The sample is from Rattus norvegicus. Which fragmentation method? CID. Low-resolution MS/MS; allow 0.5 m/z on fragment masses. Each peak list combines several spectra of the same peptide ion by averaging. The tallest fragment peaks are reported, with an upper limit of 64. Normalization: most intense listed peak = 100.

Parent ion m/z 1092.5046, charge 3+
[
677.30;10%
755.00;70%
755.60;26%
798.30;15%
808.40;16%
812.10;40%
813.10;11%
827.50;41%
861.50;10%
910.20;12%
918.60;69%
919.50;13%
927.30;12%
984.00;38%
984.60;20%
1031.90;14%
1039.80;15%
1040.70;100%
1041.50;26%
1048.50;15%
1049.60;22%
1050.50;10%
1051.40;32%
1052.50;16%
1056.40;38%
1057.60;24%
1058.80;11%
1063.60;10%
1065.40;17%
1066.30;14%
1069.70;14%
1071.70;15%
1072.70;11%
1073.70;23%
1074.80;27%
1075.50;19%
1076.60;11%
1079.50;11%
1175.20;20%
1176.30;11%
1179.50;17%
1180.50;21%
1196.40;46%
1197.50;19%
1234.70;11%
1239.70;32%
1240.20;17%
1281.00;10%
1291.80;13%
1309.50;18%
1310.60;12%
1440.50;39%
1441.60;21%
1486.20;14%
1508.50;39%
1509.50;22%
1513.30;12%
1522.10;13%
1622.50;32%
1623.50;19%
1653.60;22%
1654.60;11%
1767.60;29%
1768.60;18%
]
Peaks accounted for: y6 677.30; y7 +M 808.40; y9 +GW 1051.40; y10 +E 1180.50; y13 +PC(cam)A 1508.50; y13²⁺ 755.00; y14 +N 1622.50; y14²⁺ 812.10; y15²⁺ +V 861.50; y16²⁺ +N 918.60; y17²⁺ +M 984.00; y18²⁺ +L 1040.70; y21²⁺ +GLV 1175.20; y22²⁺ +E 1239.70; b7 798.30; b8 +E 927.30; b11 +GLV 1196.40; b12 +L 1309.50; b13 +M 1440.50; b15 +NV 1653.60; b15²⁺ 827.50; b16 +N 1767.60; b19²⁺ +PC(cam)A 1048.50; b22²⁺ +EGW 1234.70; b26²⁺ 1486.20; b8-NH3 910.20; y9 isotope 1052.50; b11 isotope 1197.50; b12 isotope 1310.60; b13 isotope 1441.60; y13 isotope 1509.50; y14 isotope 1623.50; b15 isotope 1654.60; b16 isotope 1768.60
Best match: LNNPEMVEGLVLMNVNPC(cam)AEGWMDWAASK (90%)
Mods: carbamidomethylation on C18; Formula: C142H219N37O44S4; Matched intensity: 66%; Residues the ladder does not order: L1-V7, G9-V11, P17-A19, G21-W22, D24-A26, A27-K29